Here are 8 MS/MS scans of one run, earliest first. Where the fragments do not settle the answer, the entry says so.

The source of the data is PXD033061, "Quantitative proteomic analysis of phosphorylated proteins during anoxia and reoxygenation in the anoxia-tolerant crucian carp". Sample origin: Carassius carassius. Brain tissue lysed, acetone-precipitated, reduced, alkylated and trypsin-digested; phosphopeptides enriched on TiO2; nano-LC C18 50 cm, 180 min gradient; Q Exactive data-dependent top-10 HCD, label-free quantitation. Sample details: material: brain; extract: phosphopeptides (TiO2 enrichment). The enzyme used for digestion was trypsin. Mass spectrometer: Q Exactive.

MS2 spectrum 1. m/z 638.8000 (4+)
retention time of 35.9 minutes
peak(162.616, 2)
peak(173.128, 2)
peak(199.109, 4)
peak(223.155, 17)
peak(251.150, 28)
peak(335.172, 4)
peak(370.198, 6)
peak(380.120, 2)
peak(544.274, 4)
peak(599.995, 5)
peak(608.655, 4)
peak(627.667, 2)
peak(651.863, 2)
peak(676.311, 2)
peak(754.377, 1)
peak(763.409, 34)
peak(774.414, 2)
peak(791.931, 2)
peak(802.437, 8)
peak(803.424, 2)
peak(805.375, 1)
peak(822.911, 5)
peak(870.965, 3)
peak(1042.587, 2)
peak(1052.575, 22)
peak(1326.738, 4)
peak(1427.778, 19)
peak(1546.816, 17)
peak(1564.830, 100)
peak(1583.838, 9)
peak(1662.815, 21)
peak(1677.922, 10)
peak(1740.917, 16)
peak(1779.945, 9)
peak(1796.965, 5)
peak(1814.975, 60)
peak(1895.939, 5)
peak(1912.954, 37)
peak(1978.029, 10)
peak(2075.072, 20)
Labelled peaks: 199.109 = b2, 380.120 = b3, 870.965 = y15 2+, 1546.816 = y13, 1740.917 = y15, 1978.029 = y18-H3PO4, 2075.072 = y19-H3PO4
First choice: TPT[+79.9663]PPGT[+79.9663]PPHDSSQLRPRPTPR
Estimated confidence: low
Other contenders: T[+79.9663]PTPPGT[+79.9663]PPHDSSQLRPRPTPR (very low)
These differ only in where the modification sits.

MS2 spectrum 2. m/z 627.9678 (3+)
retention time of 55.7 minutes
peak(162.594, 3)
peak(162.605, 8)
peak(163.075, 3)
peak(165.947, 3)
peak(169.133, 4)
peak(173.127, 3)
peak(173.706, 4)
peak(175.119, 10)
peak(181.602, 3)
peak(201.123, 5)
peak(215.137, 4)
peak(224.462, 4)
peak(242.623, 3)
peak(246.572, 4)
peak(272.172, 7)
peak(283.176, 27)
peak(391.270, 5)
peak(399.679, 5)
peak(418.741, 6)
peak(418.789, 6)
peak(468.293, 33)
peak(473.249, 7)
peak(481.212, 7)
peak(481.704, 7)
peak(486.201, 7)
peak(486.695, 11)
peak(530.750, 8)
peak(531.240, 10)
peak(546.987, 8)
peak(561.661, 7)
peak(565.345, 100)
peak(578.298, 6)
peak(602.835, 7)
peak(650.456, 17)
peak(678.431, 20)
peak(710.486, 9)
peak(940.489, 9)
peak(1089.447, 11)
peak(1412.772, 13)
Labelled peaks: 175.119 = y1, 272.172 = y2, 283.176 = y5 2+, 468.293 = y4, 481.212 = b4, 565.345 = y5, 678.431 = y6
First choice: QQHSSGSES[+79.9663]PVLPPVPR
Estimated confidence: moderate
Other contenders: QQHSSGS[+79.9663]ESPVLPPVPR (very low); QQHSS[+79.9663]GSESPVLPPVPR (very low)
These differ only in where the modification sits.

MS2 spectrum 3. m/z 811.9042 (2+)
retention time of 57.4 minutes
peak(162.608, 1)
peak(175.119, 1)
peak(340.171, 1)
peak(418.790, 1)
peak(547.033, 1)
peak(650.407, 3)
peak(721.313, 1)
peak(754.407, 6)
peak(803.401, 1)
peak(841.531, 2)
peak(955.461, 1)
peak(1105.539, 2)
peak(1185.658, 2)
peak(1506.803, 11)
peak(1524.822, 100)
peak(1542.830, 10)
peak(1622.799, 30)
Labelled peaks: 175.119 = y1, 340.171 = b3-H3PO4, 803.401 = precursor-NH3 2+, 841.531 = y8, 1185.658 = y11, 1622.799 = precursor
First choice: RNS[+79.9663]QSEAVALQAIR
Estimated confidence: low

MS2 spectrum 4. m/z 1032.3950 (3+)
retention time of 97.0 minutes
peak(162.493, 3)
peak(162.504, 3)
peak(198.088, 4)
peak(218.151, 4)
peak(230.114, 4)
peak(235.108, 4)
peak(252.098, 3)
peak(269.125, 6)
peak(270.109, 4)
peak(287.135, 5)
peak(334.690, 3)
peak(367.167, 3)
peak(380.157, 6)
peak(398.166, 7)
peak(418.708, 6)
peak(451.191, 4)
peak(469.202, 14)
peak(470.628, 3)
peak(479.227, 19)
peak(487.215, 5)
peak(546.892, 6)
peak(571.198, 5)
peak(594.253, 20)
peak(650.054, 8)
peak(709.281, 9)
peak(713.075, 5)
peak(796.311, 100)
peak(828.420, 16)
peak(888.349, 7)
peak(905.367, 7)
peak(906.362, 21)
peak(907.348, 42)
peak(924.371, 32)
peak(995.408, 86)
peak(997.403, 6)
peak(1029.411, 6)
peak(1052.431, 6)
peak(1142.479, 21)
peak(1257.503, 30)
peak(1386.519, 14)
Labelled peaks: 218.151 = y2, 230.114 = int. TQ, 235.108 = int. FS, 269.125 = int. GTQ-H2O, 270.109 = b3-H2O, 287.135 = int. GTQ, 398.166 = b4-H2O, 469.202 = b5-H2O, 479.227 = y4, 487.215 = b5, 594.253 = y5, 709.281 = y6, 796.311 = y7, 905.367 = b9-H2O, 907.348 = y8-NH3, 924.371 = y8, 995.408 = y9, 1052.431 = b10-H2O, 1142.479 = y10, 1257.503 = y11
First choice: EGTQASEGYFSQS[+79.9663]QEEDFAQSDDC[+57.0215]TAK
Estimated confidence: low
Other contenders: EGTQAS[+79.9663]EGYFSQSQEEDFAQSDDC[+57.0215]TAK (very low); EGTQASEGYFS[+79.9663]QSQEEDFAQSDDC[+57.0215]TAK (very low)
These differ only in where the modification sits.

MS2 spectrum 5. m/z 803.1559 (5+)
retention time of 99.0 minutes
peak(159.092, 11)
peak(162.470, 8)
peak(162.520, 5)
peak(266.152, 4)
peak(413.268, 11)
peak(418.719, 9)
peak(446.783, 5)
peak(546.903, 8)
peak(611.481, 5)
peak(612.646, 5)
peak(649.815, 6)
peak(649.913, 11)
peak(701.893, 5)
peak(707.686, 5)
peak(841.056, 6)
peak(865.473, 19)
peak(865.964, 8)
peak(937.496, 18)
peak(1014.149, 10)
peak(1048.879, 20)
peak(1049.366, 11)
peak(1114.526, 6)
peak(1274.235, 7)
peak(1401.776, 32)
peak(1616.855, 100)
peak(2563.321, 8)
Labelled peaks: 159.092 = immonium W, 865.473 = y15 2+, 1048.879 = b18 2+, 1401.776 = y12, 1616.855 = y14
First choice: HES[+79.9663]YDSLASDHSGQEDEEWLSQVEIVTHTGPHRR
Estimated confidence: very low
Other contenders: HESYDS[+79.9663]LASDHSGQEDEEWLSQVEIVTHTGPHRR (very low); HESYDSLASDHS[+79.9663]GQEDEEWLSQVEIVTHTGPHRR (very low); HESYDSLAS[+79.9663]DHSGQEDEEWLSQVEIVTHTGPHRR (very low)
These differ only in where the modification sits.

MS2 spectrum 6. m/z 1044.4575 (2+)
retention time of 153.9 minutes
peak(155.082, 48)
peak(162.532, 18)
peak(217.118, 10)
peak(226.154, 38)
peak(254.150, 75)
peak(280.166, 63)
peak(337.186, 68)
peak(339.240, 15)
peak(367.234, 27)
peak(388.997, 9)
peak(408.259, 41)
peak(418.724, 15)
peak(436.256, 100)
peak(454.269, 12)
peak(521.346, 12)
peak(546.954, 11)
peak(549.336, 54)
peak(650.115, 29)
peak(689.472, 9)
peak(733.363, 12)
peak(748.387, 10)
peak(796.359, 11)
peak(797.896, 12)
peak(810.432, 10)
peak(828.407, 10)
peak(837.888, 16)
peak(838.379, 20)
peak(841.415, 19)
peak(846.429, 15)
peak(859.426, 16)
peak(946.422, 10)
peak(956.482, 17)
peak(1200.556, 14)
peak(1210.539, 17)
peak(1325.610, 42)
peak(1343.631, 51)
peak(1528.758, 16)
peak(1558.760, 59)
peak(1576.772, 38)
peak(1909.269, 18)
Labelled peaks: 217.118 = y2, 254.150 = int. PGV, 280.166 = b3-H3PO4, 337.186 = b4-H3PO4, 367.234 = int. LPGV, 436.256 = b5-H3PO4, 454.269 = int. PGVLS, 549.336 = b6-H3PO4, 841.415 = y8-H2O, 859.426 = y8, 956.482 = y9, 1343.631 = y14-H3PO4
First choice: S[+79.9663]LPGVLSGSSS[+79.9663]PHLGTAYTP
Estimated confidence: low
Other contenders: S[+79.9663]LPGVLSGS[+79.9663]SSPHLGTAYTP (very low); S[+79.9663]LPGVLSGSS[+79.9663]SPHLGTAYTP (very low)
These differ only in where the modification sits.

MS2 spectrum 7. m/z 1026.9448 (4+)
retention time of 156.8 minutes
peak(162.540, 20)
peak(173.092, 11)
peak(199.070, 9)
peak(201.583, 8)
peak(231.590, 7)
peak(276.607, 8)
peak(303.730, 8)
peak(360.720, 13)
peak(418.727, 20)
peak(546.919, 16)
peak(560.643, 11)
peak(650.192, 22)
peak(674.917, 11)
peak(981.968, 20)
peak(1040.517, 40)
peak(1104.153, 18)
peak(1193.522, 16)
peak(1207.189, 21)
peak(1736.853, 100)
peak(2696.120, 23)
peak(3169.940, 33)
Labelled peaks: 173.092 = b2, 981.968 = y16 2+, 1040.517 = y8, 1736.853 = y14
First choice: TAES[+79.9663]PLVSSGEADHENLASS[+79.9663]PEPEEELVSTWESFKR
Estimated confidence: very low
Other contenders: TAES[+79.9663]PLVS[+79.9663]SGEADHENLASSPEPEEELVSTWESFKR (very low); TAES[+79.9663]PLVSS[+79.9663]GEADHENLASSPEPEEELVSTWESFKR (very low); TAES[+79.9663]PLVSSGEADHENLAS[+79.9663]SPEPEEELVSTWESFKR (very low)
These differ only in where the modification sits.

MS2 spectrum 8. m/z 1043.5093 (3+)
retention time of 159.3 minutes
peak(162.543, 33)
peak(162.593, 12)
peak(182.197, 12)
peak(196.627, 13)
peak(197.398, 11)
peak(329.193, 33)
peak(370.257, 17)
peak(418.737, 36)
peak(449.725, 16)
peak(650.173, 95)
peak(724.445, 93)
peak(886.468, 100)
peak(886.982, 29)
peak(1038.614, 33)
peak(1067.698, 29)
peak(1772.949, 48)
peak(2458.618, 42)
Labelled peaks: 329.193 = y3, 724.445 = y7, 886.468 = y17 2+, 1038.614 = y10
First choice: QESC[+57.0215]LFNLS[+79.9663]VVPSGYSEISNIPLGKPGR
Estimated confidence: very low
Other contenders: QES[+79.9663]C[+57.0215]LFNLSVVPSGYSEISNIPLGKPGR (very low)
These differ only in where the modification sits.